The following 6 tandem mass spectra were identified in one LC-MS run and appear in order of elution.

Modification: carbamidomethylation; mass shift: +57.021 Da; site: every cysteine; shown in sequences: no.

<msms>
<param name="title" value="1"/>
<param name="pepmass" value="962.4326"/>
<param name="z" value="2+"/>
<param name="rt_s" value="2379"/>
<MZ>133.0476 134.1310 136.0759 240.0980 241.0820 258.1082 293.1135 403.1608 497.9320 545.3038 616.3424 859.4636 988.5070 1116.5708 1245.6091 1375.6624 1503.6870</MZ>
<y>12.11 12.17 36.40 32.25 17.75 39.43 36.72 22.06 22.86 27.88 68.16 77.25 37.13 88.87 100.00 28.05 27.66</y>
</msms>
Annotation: 1245.6091 (y10) | 1116.5708 (y9) | 859.4636 (y7) | 616.3424 (y5) | 258.1082 (b2) | 988.5070 (y8) | 293.1135 (internal-YE) | 136.0759 (Y immonium) | 240.0980 (b2-H2O) | 545.3038 (y4) | 1503.6870 (y12) | 403.1608 (b3-H2O) | 241.0820 (b2-NH3)
Leading candidate: EQYEEEQESK(fo)AELQR
Confidence in the match: good
Molecular formula: C79H122N22O34
Error: +0.7 ppm
Backbone bonds with an ion: 8 of 14
Residues whose order the peaks leave open: E1-Q2, S9-K10, E12-R15

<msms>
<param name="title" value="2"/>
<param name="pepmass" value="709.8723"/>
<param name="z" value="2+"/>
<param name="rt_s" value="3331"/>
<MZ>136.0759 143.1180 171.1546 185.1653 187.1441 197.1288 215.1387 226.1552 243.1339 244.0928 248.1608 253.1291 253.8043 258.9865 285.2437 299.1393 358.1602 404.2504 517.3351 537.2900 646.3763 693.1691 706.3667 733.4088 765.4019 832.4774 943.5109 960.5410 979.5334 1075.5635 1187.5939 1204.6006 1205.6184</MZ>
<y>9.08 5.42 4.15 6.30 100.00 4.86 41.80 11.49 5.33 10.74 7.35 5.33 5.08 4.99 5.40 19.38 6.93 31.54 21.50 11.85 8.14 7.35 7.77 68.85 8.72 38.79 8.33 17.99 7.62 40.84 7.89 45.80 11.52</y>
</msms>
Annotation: 187.1441 (a2) | 733.4088 (y6) | 1204.6006 (y10) | 215.1387 (b2) | 1075.5635 (y9) | 832.4774 (y7) | 404.2504 (y3) | 517.3351 (y4) | 960.5410 (y8) | 244.0928 (internal-DQ) | 943.5109 (y8-NH3) | 646.3763 (y5) | 248.1608 (y2) | 358.1602 (internal-LED) | 243.1339 (internal-LE) | 197.1288 (b2-H2O)
Leading candidate: TLEDQVSELK(fo)TK
Confidence in the match: good
Molecular formula: C60H103N15O24
Error: +0.0 ppm
Backbone bonds with an ion: 9 of 11
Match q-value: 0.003
Residues whose order the peaks leave open: T1-L2, T11-K12

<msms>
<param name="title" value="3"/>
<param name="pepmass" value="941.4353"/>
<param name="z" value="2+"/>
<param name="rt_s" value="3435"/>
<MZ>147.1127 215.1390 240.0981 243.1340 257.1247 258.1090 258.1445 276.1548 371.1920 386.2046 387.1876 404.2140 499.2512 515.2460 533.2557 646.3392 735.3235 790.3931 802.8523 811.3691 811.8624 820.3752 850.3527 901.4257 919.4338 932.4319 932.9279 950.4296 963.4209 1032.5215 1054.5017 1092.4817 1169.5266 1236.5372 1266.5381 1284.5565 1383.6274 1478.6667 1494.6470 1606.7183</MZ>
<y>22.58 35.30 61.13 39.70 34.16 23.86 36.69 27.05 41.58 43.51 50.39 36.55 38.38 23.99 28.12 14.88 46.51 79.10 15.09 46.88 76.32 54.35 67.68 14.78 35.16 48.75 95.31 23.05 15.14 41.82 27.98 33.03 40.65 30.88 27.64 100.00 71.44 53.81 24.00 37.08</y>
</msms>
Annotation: 1284.5565 (y11) | 932.9279 (p-NH3++) | 790.3931 (y7) | 811.8624 (y14-NH3++) | 1383.6274 (y12) | 850.3527 (b7) | 240.0981 (internal-EQ-H2O) | 820.3752 (y14++) | 1478.6667 (b13) | 387.1876 (y3-NH3) | 932.4319 (p-H2O++) | 811.3691 (y14-H2O++) | 735.3235 (b6) | 386.2046 (y3-H2O) | 1032.5215 (y9) | 371.1920 (b3) | 243.1340 (b2) | 499.2512 (b4) | 1606.7183 (b14) | 258.1445 (y2-H2O) | 404.2140 (y3) | 215.1390 (a2) | 919.4338 (y8) | 257.1247 (internal-QQ) | 1092.4817 (b9) | 1236.5372 (b11) | 533.2557 (y4) | 1266.5381 (y11-H2O) | 276.1548 (y2) | 1494.6470 (y13-NH3) | 515.2460 (y4-H2O) | 258.1090 (internal-EQ) | 147.1127 (y1) | 646.3392 (y5) | 901.4257 (y8-H2O)
Leading candidate: LEQQVDDLEGSLEQEK with a sodium ion in place of a proton (+21.982 Da) (unlocalised)
Confidence in the match: good

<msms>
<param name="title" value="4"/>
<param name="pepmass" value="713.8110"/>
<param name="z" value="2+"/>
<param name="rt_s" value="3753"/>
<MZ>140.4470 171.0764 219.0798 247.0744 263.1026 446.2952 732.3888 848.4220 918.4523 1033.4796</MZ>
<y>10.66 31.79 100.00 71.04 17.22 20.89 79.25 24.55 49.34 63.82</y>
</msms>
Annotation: 219.0798 (a2) | 732.3888 (y8) | 247.0744 (b2) | 1033.4796 (y11) | 918.4523 (y10) | 446.2952 (y4) | 263.1026 (internal-FD)
Leading candidate: DMFDADGGGDISVK
Confidence in the match: good
Molecular formula: C59H91N15O24S
Error: -0.5 ppm
Backbone bonds with an ion: 5 of 13
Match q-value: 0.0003
Termini: one end was not made by the enzyme
Residues whose order the peaks leave open: D1-M2, A5-D6, G7-D10, I11-K14

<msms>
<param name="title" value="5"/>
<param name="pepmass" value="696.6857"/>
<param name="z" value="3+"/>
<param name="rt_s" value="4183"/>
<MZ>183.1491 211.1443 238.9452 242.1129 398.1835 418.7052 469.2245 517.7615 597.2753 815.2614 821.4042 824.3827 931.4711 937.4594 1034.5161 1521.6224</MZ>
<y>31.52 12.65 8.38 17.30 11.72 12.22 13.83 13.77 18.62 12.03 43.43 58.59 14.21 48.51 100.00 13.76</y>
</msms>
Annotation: 1034.5161 (y9) | 824.3827 (y7) | 937.4594 (y8) | 183.1491 (internal-PI-CO) | 597.2753 (b5) | 469.2245 (b4) | 517.7615 (y9++) | 211.1443 (internal-PI) | 398.1835 (b3)
Leading candidate: PNWAQVSATVPITSCTVEK
Confidence in the match: good
Molecular formula: C91H146N24O30S
Error: -0.2 ppm
Backbone bonds with an ion: 6 of 18
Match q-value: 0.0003
Residues whose order the peaks leave open: P1-W3, V6-V10, T13-K19

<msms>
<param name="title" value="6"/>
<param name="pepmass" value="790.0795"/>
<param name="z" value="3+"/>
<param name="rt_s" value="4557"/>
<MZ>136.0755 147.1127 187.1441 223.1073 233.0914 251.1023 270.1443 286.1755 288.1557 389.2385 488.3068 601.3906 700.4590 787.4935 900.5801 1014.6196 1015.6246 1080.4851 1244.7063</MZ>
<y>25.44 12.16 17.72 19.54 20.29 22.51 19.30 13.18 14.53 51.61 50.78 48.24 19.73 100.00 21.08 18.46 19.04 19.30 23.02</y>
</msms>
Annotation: 787.4935 (y7) | 389.2385 (y3) | 488.3068 (y4) | 601.3906 (y5) | 136.0755 (Y immonium) | 1244.7063 (y11) | 251.1023 (b2) | 900.5801 (y8) | 233.0914 (b2-H2O) | 700.4590 (y6) | 223.1073 (a2) | 270.1443 (internal-SVT-H2O) | 1015.6246 (y9 13C) | 1014.6196 (y9) | 288.1557 (internal-SVT) | 147.1127 (y1)
Leading candidate: YSVTATNSAGTATENLSVIVLEK
Confidence in the match: good
Molecular formula: C102H170N26O38
Error: -0.1 ppm
Backbone bonds with an ion: 10 of 22
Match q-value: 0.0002
Residues whose order the peaks leave open: Y1-S2, V3-A12, T13-E14, L21-E22

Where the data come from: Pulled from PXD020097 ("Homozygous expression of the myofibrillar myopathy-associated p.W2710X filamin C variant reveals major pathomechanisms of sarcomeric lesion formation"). Species of origin: Mus musculus. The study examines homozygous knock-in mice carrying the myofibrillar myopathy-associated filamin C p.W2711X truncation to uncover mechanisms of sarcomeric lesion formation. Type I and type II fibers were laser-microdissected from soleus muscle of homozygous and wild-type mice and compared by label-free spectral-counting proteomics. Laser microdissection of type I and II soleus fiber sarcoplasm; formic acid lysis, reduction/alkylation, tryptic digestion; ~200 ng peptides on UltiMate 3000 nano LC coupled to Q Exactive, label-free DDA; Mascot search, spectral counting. Experimental condition: material: soleus muscle fiber sarcoplasm, laser-microdissected; extract: tryptic digest. Proteins were subjected to digestion with trypsin. Spectrometer: Q Exactive.